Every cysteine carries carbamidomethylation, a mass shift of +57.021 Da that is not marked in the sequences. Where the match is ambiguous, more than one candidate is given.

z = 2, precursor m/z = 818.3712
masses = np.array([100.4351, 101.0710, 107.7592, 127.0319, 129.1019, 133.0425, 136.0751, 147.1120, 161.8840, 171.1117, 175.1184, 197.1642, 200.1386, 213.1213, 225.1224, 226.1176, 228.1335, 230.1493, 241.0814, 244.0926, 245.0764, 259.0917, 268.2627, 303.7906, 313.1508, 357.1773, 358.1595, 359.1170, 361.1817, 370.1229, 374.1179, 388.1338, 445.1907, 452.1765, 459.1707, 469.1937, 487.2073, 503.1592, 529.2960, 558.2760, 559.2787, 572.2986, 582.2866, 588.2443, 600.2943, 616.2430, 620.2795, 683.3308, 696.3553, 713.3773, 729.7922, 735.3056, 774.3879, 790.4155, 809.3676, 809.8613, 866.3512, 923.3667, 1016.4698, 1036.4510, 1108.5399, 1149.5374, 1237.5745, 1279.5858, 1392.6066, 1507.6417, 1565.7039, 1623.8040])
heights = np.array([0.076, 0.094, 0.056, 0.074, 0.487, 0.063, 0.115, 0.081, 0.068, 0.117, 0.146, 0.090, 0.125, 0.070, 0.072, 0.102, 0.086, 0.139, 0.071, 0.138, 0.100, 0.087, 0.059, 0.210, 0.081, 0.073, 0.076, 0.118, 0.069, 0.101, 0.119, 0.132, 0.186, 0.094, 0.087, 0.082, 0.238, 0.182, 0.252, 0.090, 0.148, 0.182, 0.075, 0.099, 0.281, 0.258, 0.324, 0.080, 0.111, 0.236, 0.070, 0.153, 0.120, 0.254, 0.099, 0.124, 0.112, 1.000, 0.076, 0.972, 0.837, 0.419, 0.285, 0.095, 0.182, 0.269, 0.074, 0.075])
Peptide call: KDNEIIGMDVCGER 0.99
Formula: C65H110N20O25S2 | Mass error: -7.0 ppm | Matched intensity: 49% | Cleavages seen: 11 of 13 | Protein match: Uncharacterized protein LOC116296656 (LOC116296656, A0A6P8I6C6) | Position in protein: 97-110 | Measured neutral mass: 1634.728 Da | Cleavage: one end was not made by the enzyme | Residues whose order the peaks leave open: N3-E4, G12-E13
Fragment assignments: 175.1184 y1+ | 361.1817 y3+ | 620.2795 y5+ | 735.3056 y6+ | 866.3512 y7+ | 923.3667 y8+ | 1036.4510 y9+ | 1149.5374 y10+ | 1392.6066 y12+ | 1507.6417 y13+ | 487.2073 b4+ | 600.2943 b5+ | 713.3773 b6+ | 1016.4698 b9+ | 558.2760 b10++ | 226.1176 b2-H2O+ | 582.2866 b5-H2O+ | 696.3553 b6-NH3+ | 572.2986 a5+ | 809.3676 precursor-H2O++ | 809.8613 precursor-NH3++ | 171.1117 int IG | 244.0926 int NE | 357.1773 int NEI | 359.1170 int DNE | 133.0425 imm. C(cam)

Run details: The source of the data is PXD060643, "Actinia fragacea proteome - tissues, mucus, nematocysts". Material from Actinia fragacea was analysed. Sample details: extract: SDT buffer protein extract, trypsin digest. Enzyme used for proteolysis: trypsin. Spectra from Q Exactive HF, fragmentation method HCD.